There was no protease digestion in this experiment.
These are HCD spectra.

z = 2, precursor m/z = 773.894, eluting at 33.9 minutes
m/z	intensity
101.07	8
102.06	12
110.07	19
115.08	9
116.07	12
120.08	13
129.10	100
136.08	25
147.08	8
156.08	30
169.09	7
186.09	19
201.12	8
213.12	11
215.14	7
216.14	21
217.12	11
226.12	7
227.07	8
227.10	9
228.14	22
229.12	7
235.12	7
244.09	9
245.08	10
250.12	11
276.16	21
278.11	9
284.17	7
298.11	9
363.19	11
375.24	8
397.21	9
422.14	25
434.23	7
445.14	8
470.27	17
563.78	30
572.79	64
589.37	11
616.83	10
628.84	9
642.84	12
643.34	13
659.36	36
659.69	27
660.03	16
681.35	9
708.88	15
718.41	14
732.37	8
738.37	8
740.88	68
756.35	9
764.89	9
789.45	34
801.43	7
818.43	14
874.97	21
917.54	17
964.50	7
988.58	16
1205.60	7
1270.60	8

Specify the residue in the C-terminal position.
Leucine or isoleucine [L/I].

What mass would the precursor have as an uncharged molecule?
1545.773 Da, from (m/z − 1.00728) × 2.

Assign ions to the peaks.
ion	m/z
y7	789.45
b2	186.09
y8	917.54
y9	988.58
y6	718.41
imm(E)	102.06
y5	589.37
y11^2	616.83
y12^2	681.35
p-18^2	764.89
b3-17	298.11
y13^2	738.37
y3	375.24
y2-18	201.12

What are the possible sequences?
1. ANEDEAKAETIRSL 99%

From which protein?
Synapsin-2 (Syn2, Q64332), residues 563 to 576.

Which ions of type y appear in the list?
y3, y5, y6, y7, y8, y9, y11, y12 and y13.